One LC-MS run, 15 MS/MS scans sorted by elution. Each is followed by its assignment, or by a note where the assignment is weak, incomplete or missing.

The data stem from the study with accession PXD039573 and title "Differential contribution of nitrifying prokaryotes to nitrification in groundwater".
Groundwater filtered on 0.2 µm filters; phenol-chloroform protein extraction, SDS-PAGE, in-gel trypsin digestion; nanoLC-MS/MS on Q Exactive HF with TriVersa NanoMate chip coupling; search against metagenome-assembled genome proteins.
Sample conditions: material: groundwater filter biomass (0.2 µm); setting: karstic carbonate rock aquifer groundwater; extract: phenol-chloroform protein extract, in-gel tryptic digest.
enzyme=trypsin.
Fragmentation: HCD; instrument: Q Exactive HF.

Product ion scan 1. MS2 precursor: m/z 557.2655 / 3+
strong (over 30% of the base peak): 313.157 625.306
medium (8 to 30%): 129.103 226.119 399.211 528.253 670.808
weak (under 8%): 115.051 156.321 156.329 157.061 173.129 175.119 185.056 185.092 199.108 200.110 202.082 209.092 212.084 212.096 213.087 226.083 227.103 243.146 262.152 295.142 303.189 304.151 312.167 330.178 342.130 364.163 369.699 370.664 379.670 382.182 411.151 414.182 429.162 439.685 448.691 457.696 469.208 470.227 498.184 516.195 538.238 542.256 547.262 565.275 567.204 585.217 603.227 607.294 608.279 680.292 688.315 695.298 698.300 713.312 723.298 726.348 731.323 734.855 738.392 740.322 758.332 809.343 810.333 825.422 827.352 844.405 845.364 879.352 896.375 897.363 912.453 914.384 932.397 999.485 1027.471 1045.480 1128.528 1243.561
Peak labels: {"175.119": "y(1)", "262.152": "y(2)", "399.211": "y(3)", "200.110": "y(3)^2", "528.253": "y(4)", "625.306": "y(5)", "313.157": "y(5)^2", "738.392": "y(6)", "369.699": "y(6)^2", "825.422": "y(7)", "912.453": "y(8)", "999.485": "y(9)", "1128.528": "y(10)", "1243.561": "y(11)", "670.808": "y(12)^2", "734.855": "y(13)^2", "202.082": "b(2)", "330.178": "b(3)", "542.256": "b(5)", "758.332": "b(7)", "379.670": "b(7)^2", "845.364": "b(8)", "932.397": "b(9)", "1045.480": "b(10)", "382.182": "y(3)-17", "607.294": "y(5)-18", "608.279": "y(5)-17", "304.151": "y(5)-18^2", "726.348": "y(13)-17^2", "185.056": "b(2)-17", "312.167": "b(3)-18", "740.322": "b(7)-18", "370.664": "b(7)-18^2", "827.352": "b(8)-18", "414.182": "b(8)-18^2", "914.384": "b(9)-18", "457.696": "b(9)-18^2", "1027.471": "b(10)-18", "185.092": "internal-PD-28", "199.108": "internal-PE-28", "209.092": "internal-PE-18", "213.087": "internal-PD", "227.103": "internal-PE", "243.146": "internal-NK", "342.130": "internal-PDE", "364.163": "internal-PEH", "429.162": "internal-PDES", "470.227": "internal-KPDE", "516.195": "internal-PDESS", "603.227": "internal-PDESSS"}
Match: SNKPDESSSLPEHSR, favoured

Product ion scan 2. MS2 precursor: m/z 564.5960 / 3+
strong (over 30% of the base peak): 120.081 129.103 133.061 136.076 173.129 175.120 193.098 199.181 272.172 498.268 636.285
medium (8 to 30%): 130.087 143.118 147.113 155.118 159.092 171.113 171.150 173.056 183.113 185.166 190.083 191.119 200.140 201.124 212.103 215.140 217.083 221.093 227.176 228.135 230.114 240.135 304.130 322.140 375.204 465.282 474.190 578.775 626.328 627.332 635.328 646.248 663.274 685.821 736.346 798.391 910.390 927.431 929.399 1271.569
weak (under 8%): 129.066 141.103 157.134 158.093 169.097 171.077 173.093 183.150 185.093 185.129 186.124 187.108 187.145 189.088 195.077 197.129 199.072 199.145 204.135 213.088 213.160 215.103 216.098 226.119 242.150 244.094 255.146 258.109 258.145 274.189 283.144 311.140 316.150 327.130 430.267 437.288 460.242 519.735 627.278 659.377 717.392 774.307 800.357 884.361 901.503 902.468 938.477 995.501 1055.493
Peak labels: {"175.120": "y(1)", "272.172": "y(2)", "498.268": "y(4)", "635.328": "y(5)", "798.391": "y(6)", "927.431": "y(7)", "1055.493": "y(8)", "158.093": "y(1)-17", "255.146": "y(2)-17", "519.735": "y(8)-17^2", "136.076": "imm(Y)"}
Match: GM(+15.99)TSDKQEYHPEPR via the M+1 peak, probable

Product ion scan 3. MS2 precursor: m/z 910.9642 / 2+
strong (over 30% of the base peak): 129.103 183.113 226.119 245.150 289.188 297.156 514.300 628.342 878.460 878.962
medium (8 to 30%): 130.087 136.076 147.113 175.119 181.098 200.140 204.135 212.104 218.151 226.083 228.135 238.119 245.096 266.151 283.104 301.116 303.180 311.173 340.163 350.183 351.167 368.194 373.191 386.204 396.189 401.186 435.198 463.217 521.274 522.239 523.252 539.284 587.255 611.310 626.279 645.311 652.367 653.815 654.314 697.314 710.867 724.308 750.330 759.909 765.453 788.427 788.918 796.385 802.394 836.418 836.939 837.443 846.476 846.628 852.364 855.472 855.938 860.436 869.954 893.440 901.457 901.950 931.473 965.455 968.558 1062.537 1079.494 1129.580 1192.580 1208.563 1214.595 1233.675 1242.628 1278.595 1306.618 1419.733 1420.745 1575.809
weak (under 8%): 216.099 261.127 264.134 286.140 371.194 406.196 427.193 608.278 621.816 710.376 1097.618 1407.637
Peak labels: {"147.113": "y(1)", "218.151": "y(2)", "289.188": "y(3)", "514.300": "y(5)", "628.342": "y(6)", "855.472": "y(8)", "968.558": "y(9)", "1233.675": "y(11)", "1419.733": "y(13)", "710.376": "y(13)^2", "759.909": "y(14)^2", "1575.809": "y(15)", "788.427": "y(15)^2", "836.939": "y(16)^2", "245.096": "b(2)", "401.186": "b(4)", "587.255": "b(6)", "724.308": "b(7)", "852.364": "b(8)", "965.455": "b(9)", "1079.494": "b(10)", "1192.580": "b(11)", "1306.618": "b(12)", "653.815": "b(12)^2", "129.103": "y(1)-18", "130.087": "y(1)-17", "200.140": "y(2)-18", "611.310": "y(6)-17", "181.098": "b(2)-64", "238.119": "b(3)-64", "523.252": "b(6)-64", "1242.628": "b(12)-64", "373.191": "a(4)", "878.460": "precursor-64^2", "901.457": "precursor-18^2", "901.950": "precursor-17^2", "286.140": "internal-VGE", "297.156": "internal-PQA", "311.173": "internal-PGVG", "340.163": "internal-NPQ", "368.194": "internal-PQAA", "654.314": "b(12)^2 13C", "837.443": "y(16)^2 13C", "878.962": "precursor-64^2 13C", "1420.745": "y(13) 13C"}
Match: M(+15.99)PGVGEHQININPQAAK via the M+1 peak, probable; or MP(+15.99)GVGEHQININPQAAK via the M+1 peak, outside chance

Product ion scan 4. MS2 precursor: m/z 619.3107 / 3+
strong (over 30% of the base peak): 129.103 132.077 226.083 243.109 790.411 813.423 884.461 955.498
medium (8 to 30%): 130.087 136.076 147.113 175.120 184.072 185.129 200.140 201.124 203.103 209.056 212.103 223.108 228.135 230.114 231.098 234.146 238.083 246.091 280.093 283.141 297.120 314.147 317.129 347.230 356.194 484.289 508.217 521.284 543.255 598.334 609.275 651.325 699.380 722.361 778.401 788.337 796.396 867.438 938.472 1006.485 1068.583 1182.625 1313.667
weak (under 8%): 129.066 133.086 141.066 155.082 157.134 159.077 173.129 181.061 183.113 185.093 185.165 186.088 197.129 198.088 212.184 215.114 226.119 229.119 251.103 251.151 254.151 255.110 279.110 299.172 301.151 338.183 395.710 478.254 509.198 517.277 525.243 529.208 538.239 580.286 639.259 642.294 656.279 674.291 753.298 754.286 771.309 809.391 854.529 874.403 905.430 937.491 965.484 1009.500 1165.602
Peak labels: {"674.291": "y(7)", "788.337": "y(9)", "243.109": "b(2)", "314.147": "b(3)", "813.423": "b(8)", "884.461": "b(9)", "1068.583": "b(11)", "1182.625": "b(13)", "159.077": "y(2)-18", "656.279": "y(7)-18", "226.083": "b(2)-17", "297.120": "b(3)-17", "796.396": "b(8)-17", "867.438": "b(9)-17", "1165.602": "b(13)-17", "215.114": "a(2)", "186.088": "internal-AGG", "212.103": "internal-GGP", "283.141": "internal-AGGP", "299.172": "internal-LAGG", "356.194": "internal-NAGL"}
Match: QNAGLISEALAGGPGDLDGT, uncertain; or QNAGLISEAALGGPGDLDGT, outside chance

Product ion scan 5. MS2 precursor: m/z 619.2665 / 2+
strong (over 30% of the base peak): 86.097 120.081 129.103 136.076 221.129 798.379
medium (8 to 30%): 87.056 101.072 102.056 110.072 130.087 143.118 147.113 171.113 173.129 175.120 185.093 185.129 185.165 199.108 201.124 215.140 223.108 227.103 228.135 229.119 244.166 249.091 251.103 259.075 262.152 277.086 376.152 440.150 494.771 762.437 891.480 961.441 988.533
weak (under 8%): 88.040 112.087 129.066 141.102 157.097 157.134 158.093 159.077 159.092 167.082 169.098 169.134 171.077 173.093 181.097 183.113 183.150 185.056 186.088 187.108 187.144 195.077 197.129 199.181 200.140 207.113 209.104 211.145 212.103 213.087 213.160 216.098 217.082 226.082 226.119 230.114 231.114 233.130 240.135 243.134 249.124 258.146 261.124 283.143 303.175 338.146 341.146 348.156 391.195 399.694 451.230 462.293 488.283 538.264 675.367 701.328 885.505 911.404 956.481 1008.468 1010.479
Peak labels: {"175.120": "y(1)", "262.152": "y(2)", "391.195": "y(3)", "538.264": "y(4)", "701.328": "y(5)", "798.379": "y(6)", "399.694": "y(6)^2", "961.441": "y(7)", "277.086": "b(2)", "440.150": "b(3)", "158.093": "y(1)-17", "261.124": "y(4)-17^2", "213.087": "b(2)-64", "259.075": "b(2)-18", "376.152": "b(3)-64", "249.091": "a(2)", "102.056": "imm(E)", "112.087": "imm(R-17)", "120.081": "imm(F)", "136.076": "imm(Y)"}
Match: M(+15.99)EYPYFESR, secure

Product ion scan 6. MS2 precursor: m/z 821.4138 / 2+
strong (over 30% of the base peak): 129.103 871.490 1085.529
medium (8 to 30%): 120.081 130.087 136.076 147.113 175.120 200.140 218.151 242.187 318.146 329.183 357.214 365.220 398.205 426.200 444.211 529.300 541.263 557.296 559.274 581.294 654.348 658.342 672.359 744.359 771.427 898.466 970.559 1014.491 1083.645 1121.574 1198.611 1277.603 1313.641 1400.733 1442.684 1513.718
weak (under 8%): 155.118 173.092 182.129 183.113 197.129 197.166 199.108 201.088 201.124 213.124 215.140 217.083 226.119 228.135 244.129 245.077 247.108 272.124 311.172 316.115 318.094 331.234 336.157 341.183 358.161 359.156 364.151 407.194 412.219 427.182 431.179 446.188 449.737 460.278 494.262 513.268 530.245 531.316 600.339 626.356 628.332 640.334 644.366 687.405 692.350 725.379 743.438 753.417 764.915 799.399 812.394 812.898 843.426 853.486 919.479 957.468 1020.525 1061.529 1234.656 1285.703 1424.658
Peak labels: {"147.113": "y(1)", "218.151": "y(2)", "365.220": "y(3)", "494.262": "y(4)", "581.294": "y(5)", "744.359": "y(6)", "843.426": "y(7)", "957.468": "y(8)", "1014.491": "y(9)", "1085.529": "y(10)", "1198.611": "y(11)", "1313.641": "y(12)", "1442.684": "y(13)", "1513.718": "y(14)", "200.140": "b(2)", "329.183": "b(3)", "444.211": "b(4)", "557.296": "b(5)", "628.332": "b(6)", "799.399": "b(8)", "898.466": "b(9)", "449.737": "b(9)^2", "1061.529": "b(10)", "1277.603": "b(12)", "129.103": "y(1)-18", "130.087": "y(1)-17", "201.124": "y(2)-17", "182.129": "b(2)-18", "183.113": "b(2)-17", "311.172": "b(3)-18", "426.200": "b(4)-18", "427.182": "b(4)-17", "529.300": "a(5)", "600.339": "a(6)", "812.898": "precursor-17^2", "173.092": "internal-AE-28", "201.088": "internal-AE", "217.083": "internal-SE", "245.077": "internal-ED", "316.115": "internal-AED", "358.161": "internal-EDI", "364.151": "internal-SEF", "120.081": "imm(F)", "136.076": "imm(Y)"}
Match: KAEDIAGNVYSEFAK, secure

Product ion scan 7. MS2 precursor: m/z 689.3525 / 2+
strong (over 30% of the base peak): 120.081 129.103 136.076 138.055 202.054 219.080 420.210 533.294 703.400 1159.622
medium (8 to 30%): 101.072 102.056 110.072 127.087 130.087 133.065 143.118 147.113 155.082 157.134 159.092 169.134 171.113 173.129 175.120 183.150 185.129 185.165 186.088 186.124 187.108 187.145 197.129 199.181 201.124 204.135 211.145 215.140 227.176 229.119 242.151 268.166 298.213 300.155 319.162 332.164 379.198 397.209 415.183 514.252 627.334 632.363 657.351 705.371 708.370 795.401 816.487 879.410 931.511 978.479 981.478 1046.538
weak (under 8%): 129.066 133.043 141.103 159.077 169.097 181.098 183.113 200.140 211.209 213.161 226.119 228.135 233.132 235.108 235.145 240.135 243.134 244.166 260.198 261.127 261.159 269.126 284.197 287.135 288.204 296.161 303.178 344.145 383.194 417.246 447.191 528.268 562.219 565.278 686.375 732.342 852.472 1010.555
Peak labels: {"147.113": "y(1)", "204.135": "y(2)", "319.162": "y(3)", "420.210": "y(4)", "533.294": "y(5)", "632.363": "y(6)", "703.400": "y(7)", "816.487": "y(8)", "931.511": "y(9)", "1046.538": "y(10)", "1159.622": "y(11)", "219.080": "b(2)", "332.164": "b(3)", "447.191": "b(4)", "562.219": "b(5)", "129.103": "y(1)-18", "130.087": "y(1)-17", "186.124": "y(2)-18", "187.108": "y(2)-17", "686.375": "y(7)-17", "155.082": "b(2)-64", "268.166": "b(3)-64", "383.194": "b(4)-64", "657.351": "precursor-64^2", "284.197": "internal-IAV", "300.155": "internal-DIA", "344.145": "internal-LDD", "415.183": "internal-DDIA"}
Match: AM(+15.99)LDDIAVLTDGK, secure

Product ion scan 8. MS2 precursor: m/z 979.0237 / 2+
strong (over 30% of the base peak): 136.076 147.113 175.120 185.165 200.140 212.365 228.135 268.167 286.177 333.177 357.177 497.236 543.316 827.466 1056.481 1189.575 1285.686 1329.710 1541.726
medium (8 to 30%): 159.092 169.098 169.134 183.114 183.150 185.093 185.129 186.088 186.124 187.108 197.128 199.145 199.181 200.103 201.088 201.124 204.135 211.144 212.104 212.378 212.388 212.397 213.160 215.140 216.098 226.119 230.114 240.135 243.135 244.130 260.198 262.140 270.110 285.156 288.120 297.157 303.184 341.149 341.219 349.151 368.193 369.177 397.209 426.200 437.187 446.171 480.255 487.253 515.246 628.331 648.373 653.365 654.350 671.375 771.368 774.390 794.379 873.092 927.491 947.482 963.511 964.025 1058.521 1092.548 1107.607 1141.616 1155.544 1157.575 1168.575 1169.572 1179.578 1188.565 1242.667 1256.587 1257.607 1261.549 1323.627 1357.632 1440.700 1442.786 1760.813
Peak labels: {"147.113": "y(1)", "262.140": "y(2)", "333.177": "y(3)", "543.316": "y(5)", "671.375": "y(6)", "827.466": "y(8)", "228.135": "b(2)", "357.177": "b(3)", "515.246": "b(5)", "628.331": "b(6)", "244.130": "y(2)-18", "653.365": "y(6)-18", "654.350": "y(6)-17", "426.200": "b(4)-18", "497.236": "b(5)-18", "1169.572": "b(12)-17", "200.140": "a(2)", "487.253": "a(5)", "270.110": "internal-ESA-18", "285.156": "internal-GVQ", "288.120": "internal-ESA", "397.209": "internal-PIAD"}
Match: NIESAISVSN(+0.98)LGVQPIADK via the M+1 peak, favoured; or NIESAISVSNLGVQPIADK via the M+2 peak, outside chance

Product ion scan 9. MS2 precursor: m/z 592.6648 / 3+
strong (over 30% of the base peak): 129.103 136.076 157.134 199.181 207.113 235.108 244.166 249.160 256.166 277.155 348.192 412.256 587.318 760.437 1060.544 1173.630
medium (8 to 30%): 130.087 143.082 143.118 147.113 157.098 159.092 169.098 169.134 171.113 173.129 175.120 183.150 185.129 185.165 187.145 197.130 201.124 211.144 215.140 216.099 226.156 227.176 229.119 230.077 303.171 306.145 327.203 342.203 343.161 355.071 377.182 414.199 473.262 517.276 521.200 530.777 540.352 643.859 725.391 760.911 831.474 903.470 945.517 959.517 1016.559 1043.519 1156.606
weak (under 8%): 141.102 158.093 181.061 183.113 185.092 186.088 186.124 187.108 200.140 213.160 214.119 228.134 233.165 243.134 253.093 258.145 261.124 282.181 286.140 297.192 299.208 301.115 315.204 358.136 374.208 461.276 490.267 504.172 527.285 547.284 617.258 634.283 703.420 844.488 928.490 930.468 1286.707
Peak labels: {"147.113": "y(1)", "157.098": "b(2)", "214.119": "b(3)", "760.437": "b(8)", "831.474": "b(9)", "1173.630": "b(13)", "587.318": "b(13)^2", "130.087": "y(1)-17", "187.108": "y(2)-17", "1156.606": "b(13)-17", "129.103": "a(2)", "186.124": "a(3)"}
Match: VGGGIFTKAADVGADLVGK via the M+1 peak, outside chance

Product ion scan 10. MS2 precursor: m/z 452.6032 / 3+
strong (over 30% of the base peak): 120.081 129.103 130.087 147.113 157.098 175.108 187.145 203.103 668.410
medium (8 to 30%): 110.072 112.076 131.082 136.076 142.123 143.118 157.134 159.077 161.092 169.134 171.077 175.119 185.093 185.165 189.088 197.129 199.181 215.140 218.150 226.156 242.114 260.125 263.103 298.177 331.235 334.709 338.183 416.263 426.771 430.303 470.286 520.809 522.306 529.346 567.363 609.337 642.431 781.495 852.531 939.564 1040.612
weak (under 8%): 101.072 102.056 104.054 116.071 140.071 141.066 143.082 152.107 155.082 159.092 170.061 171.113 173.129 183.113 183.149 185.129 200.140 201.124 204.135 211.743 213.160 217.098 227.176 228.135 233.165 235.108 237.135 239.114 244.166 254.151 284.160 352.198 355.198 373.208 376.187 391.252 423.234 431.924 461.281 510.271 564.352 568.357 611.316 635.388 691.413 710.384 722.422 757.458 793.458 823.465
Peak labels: {"147.113": "y(1)", "218.150": "y(2)", "331.235": "y(3)", "430.303": "y(4)", "567.363": "y(5)", "668.410": "y(6)", "334.709": "y(6)^2", "781.495": "y(7)", "391.252": "y(7)^2", "852.531": "y(8)", "426.771": "y(8)^2", "939.564": "y(9)", "470.286": "y(9)^2", "1040.612": "y(10)", "520.809": "y(10)^2", "203.103": "b(2)", "129.103": "y(1)-18", "130.087": "y(1)-17", "200.140": "y(2)-18", "201.124": "y(2)-17", "461.281": "y(9)-18^2", "185.093": "b(2)-18", "298.177": "b(3)-18", "175.108": "a(2)", "131.082": "internal-SA-28", "141.066": "internal-SA-18", "157.134": "internal-AI-28", "159.077": "internal-SA", "161.092": "internal-TS-28", "171.077": "internal-TS-18", "185.129": "internal-AI", "185.165": "internal-VL-28", "187.145": "internal-TL-28", "189.088": "internal-TS", "197.129": "internal-TL-18", "213.160": "internal-VL", "215.140": "internal-TL", "237.135": "internal-HV", "239.114": "internal-TH", "242.114": "internal-TSA-18", "260.125": "internal-TSA", "338.183": "internal-THV", "352.198": "internal-ITH", "373.208": "internal-LTSA", "423.234": "internal-AITH", "110.072": "imm(H)"}
Match: TTLTSAITHVLAK, favoured

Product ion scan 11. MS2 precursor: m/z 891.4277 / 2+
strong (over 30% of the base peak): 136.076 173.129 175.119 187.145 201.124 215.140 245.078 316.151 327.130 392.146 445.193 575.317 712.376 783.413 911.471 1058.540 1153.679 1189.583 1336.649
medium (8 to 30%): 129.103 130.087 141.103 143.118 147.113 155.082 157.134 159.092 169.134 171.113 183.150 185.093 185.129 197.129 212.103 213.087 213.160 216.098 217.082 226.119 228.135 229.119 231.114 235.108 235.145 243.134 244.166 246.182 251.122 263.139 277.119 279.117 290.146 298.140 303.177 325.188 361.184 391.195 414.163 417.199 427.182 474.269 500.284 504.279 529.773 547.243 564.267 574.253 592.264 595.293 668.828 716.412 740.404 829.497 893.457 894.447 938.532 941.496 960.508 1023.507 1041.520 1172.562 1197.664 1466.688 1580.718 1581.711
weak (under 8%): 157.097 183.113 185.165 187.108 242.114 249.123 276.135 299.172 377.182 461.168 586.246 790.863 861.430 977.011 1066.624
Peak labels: {"175.119": "y(1)", "290.146": "y(2)", "361.184": "y(3)", "474.269": "y(4)", "575.317": "y(5)", "712.376": "y(6)", "783.413": "y(7)", "911.471": "y(8)", "1058.540": "y(9)", "529.773": "y(9)^2", "1189.583": "y(10)", "595.293": "y(10)^2", "1336.649": "y(11)", "668.828": "y(11)^2", "1580.718": "y(13)", "790.863": "y(13)^2", "201.124": "b(2)", "316.151": "b(3)", "445.193": "b(4)", "592.264": "b(5)", "893.457": "y(8)-18", "894.447": "y(8)-17", "1041.520": "y(9)-17", "1172.562": "y(10)-17", "183.113": "b(2)-18", "298.140": "b(3)-18", "427.182": "b(4)-18", "574.253": "b(5)-18", "173.129": "a(2)", "417.199": "a(4)", "564.267": "a(5)", "157.134": "internal-LA-28", "185.129": "internal-LA", "187.145": "internal-TL-28", "197.129": "internal-TL-18", "215.140": "internal-TL", "217.082": "internal-DE-28", "229.119": "internal-LD", "245.078": "internal-DE", "249.123": "internal-EF-28", "251.122": "internal-FM-28", "276.135": "internal-FQ", "277.119": "internal-EF", "279.117": "internal-FM", "392.146": "internal-DEF", "1581.711": "y(13) 13C"}
Match: SLDEFMFQAHTLADR via the M+1 peak, secure

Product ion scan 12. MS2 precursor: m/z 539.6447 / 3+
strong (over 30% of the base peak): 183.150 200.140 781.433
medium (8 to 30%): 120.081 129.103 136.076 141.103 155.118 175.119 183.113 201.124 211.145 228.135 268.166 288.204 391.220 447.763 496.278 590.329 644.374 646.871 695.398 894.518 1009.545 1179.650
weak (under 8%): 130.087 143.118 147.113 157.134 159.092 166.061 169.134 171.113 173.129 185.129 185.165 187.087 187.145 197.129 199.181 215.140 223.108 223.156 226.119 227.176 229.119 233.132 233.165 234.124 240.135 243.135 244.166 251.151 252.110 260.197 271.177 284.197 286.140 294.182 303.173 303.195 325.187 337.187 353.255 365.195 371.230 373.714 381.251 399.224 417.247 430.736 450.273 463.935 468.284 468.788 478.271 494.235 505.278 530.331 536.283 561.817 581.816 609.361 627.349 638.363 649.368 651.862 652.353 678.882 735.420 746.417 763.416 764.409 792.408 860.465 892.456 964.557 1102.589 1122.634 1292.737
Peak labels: {"175.119": "y(1)", "1009.545": "y(8)", "505.278": "y(8)^2", "1122.634": "y(9)", "561.817": "y(9)^2", "1179.650": "y(10)", "590.329": "y(10)^2", "1292.737": "y(11)", "646.871": "y(11)^2", "695.398": "y(12)^2", "463.935": "y(12)^3", "228.135": "b(2)", "325.187": "b(3)", "581.816": "y(10)-17^2", "638.363": "y(11)-17^2", "478.271": "b(5)-17", "200.140": "a(2)", "268.166": "internal-PLG", "284.197": "internal-LGL", "365.195": "internal-IHN", "381.251": "internal-IPLG", "494.235": "internal-EIHN"}
Match: NIPLGLEIHNIEVR, favoured

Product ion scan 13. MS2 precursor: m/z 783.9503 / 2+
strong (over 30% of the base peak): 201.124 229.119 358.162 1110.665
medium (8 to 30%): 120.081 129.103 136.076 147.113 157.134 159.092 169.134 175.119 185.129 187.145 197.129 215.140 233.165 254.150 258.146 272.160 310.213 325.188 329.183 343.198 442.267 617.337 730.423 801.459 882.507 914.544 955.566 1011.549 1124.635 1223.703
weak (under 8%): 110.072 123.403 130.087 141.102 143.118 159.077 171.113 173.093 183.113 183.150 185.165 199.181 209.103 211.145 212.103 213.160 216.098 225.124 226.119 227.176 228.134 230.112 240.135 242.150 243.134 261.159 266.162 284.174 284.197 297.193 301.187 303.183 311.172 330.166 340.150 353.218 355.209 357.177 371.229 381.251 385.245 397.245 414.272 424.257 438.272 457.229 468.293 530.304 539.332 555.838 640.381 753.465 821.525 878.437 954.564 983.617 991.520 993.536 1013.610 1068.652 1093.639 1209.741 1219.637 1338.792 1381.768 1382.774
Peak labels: {"175.119": "y(1)", "530.304": "y(4)", "617.337": "y(5)", "730.423": "y(6)", "801.459": "y(7)", "914.544": "y(8)", "1013.610": "y(9)", "1110.665": "y(10)", "555.838": "y(10)^2", "1209.741": "y(11)", "229.119": "b(2)", "358.162": "b(3)", "457.229": "b(4)", "1093.639": "y(10)-17", "340.150": "b(3)-18", "201.124": "a(2)", "330.166": "a(3)", "254.150": "internal-ALS-18", "272.160": "internal-ALS", "284.197": "internal-VIA", "310.213": "internal-PVI", "311.172": "internal-LSQ-18", "329.183": "internal-LSQ", "381.251": "internal-PVIA", "385.245": "internal-IALS", "442.267": "internal-LSQL"}
Match: DLQ(+0.98)VPVIALSQLNR, secure

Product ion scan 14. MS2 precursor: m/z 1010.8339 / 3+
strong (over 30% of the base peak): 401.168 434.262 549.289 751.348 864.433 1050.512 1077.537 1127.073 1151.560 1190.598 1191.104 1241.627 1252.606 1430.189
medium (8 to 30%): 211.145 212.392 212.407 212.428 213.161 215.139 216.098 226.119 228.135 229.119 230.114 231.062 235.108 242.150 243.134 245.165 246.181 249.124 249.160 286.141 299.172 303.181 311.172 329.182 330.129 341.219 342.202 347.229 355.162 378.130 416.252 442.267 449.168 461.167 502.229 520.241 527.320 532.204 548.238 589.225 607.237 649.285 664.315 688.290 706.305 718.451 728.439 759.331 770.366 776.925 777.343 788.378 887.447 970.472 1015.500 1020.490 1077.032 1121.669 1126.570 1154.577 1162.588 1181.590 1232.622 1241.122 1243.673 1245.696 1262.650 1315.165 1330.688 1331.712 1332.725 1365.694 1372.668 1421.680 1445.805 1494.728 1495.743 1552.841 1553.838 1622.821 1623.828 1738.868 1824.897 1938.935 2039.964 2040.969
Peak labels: {"1151.560": "y(20)^2", "243.134": "b(2)", "215.139": "a(2)"}
Match: ELLLSGDPTNSTNIAYEAIDKHAQSWR via the M+1 peak, outside chance; or ELLLSGDPTNSTNIAYEAIDKHAQ(+0.98)SWR, outside chance; or ELLLSGDPTNSTN(+0.98)IAYEAIDKHAQSWR, outside chance; or WAAAAGQAVADHAFDIVYRHATGTMSVGR via the M+1 peak, outside chance

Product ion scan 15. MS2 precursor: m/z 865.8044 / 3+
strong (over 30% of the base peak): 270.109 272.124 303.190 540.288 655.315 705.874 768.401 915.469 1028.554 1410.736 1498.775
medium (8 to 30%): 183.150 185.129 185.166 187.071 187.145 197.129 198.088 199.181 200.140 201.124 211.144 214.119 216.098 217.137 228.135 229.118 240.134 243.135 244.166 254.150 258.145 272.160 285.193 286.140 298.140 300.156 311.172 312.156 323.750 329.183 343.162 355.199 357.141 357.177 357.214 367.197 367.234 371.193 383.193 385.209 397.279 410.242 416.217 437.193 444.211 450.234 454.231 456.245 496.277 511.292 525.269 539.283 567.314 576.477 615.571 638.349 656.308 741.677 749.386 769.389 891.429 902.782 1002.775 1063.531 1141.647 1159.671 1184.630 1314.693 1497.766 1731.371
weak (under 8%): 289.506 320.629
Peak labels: {"540.288": "y(4)", "655.315": "y(5)", "768.401": "y(6)", "915.469": "y(7)", "1028.554": "y(8)", "1141.647": "y(9)", "1410.736": "y(12)", "705.874": "y(12)^2", "1497.766": "y(13)", "749.386": "y(13)^2", "272.124": "b(3)", "385.209": "b(4)", "456.245": "b(5)", "367.197": "b(4)-18", "525.269": "b(6)-18", "638.349": "b(7)-18", "357.214": "a(4)", "254.150": "internal-LAS-18", "270.109": "internal-PGD", "272.160": "internal-LAS", "286.140": "internal-GDL", "300.156": "internal-DLA", "311.172": "internal-LTN-18", "329.183": "internal-LTN", "355.199": "internal-LSPG", "357.141": "internal-SPGD", "357.177": "internal-GDLA", "383.193": "internal-PGDI", "416.217": "internal-TNLS", "496.277": "internal-PGDIL", "1498.775": "y(13) 13C"}
Match: VGDLASILTNLSPGDILFIDEVHR via the M+1 peak, probable